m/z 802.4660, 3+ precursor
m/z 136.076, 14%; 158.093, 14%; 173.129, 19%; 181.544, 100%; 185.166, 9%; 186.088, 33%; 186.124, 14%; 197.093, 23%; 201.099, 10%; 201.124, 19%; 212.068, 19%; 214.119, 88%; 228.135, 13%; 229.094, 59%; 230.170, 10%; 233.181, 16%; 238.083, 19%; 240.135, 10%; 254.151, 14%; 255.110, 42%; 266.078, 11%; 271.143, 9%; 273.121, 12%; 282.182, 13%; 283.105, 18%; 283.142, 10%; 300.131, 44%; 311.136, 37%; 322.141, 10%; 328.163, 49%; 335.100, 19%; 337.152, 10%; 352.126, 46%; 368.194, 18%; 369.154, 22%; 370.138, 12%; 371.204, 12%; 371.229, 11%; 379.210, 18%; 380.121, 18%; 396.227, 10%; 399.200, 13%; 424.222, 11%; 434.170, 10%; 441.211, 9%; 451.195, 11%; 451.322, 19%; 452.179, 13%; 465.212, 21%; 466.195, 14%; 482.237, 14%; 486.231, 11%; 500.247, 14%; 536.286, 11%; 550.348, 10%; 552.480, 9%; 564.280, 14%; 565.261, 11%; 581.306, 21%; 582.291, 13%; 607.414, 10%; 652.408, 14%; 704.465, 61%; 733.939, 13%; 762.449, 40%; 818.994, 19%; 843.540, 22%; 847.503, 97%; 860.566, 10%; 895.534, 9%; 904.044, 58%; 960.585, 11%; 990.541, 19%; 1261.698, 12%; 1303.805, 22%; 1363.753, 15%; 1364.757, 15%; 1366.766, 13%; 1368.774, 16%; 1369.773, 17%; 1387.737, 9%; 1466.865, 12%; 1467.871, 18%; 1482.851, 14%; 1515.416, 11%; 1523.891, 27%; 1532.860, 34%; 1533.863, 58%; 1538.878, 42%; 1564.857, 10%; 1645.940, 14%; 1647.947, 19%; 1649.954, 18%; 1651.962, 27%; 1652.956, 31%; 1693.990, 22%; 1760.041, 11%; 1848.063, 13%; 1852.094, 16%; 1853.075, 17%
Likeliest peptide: VNNASLIGLGYTQTLRPGVK(+304.21) (confidence 0.99)
Formula: C101[13C]7H182N28[15N]2O31
Calculated mass: 2404.3763 Da
Bond coverage: 14 of 19
From protein: Non-selective voltage-gated ion channel VDAC3 (Vdac3, Q60931)
Protein positions: 237-256
Protein's organism: Mus musculus
Fragment matches: y1 +K(+304.21) at 451.322; y3 +GV at 607.414; y4 +P at 704.465; y5 +R at 860.566; y9 at 1303.805; y9++ at 652.408; y10 +Y at 1466.865; y10++ at 733.939; y11 +G at 1523.891; y11++ at 762.449; y12++ +L at 818.994; y13 +G at 1693.990; y13++ at 847.503; y14++ +I at 904.044; y15++ +L at 960.585; b2 +VN at 214.119; b3 +N at 328.163; b4 +A at 399.200; b5 +S at 486.231; y5-NH3 at 843.540; y14-NH3++ at 895.534; b2-NH3 at 197.093; b3-NH3 at 311.136; b6-H2O at 581.306; b6-NH3 at 582.291; a2 at 186.124; a4 at 371.204; int. GLG at 228.135; int. PGV at 254.151; int. NAS-H2O at 255.110; int. NAS at 273.121; int. NNA at 300.131; int. GYT at 322.141; int. SLIG at 371.229; imm. Y at 136.076; y10 13C at 1467.871

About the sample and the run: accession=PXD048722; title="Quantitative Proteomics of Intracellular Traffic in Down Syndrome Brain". Origin (species): Mus musculus. Conditions of this sample: strain: Ts65Dn x B6C3F1 offspring; material: cerebral cortex synaptic fraction; extract: Triton-insoluble synaptic fraction. Protease: trypsin. Run on Orbitrap Fusion.